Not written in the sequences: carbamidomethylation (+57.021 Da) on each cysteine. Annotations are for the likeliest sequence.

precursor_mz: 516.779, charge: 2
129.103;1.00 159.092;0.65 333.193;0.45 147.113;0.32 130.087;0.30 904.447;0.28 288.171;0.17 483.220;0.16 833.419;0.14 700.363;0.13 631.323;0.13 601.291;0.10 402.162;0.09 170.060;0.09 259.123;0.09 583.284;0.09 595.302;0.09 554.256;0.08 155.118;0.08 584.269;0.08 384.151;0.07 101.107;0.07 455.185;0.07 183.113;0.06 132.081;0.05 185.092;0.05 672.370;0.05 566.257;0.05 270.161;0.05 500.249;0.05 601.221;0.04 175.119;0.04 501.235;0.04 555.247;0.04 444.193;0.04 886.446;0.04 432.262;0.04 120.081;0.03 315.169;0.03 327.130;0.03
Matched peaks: y1 = 147.113 | y2 = 333.193 | y3 = 432.262 | y7 = 833.419 | y8 = 904.447 | b5 = 500.249 | b6 = 601.291 | b7 = 700.363 | b8 = 886.446 | y1-H2O = 129.103 | y1-NH3 = 130.087 | b2-NH3 = 183.113 | b4-NH3²⁺ = 185.092 | b5-NH3 = 483.220 | b6-H2O = 583.284 | b6-NH3 = 584.269 | a1 = 101.107 | a7 = 672.370 | internal NTV = 315.169 | internal GENT = 402.162 | immonium W = 159.092
Ranked matches:
1) KAGENTVWK: 99%
Chemical formula: C46H73N13O14
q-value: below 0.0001
Neutral mass: 1031.543 Da
Stretches of unproven order: G3-N5

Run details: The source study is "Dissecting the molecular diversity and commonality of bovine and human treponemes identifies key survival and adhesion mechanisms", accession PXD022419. The sample: material: cell pellet. Proteolysis: trypsin. Instrument for these spectra: Q Exactive.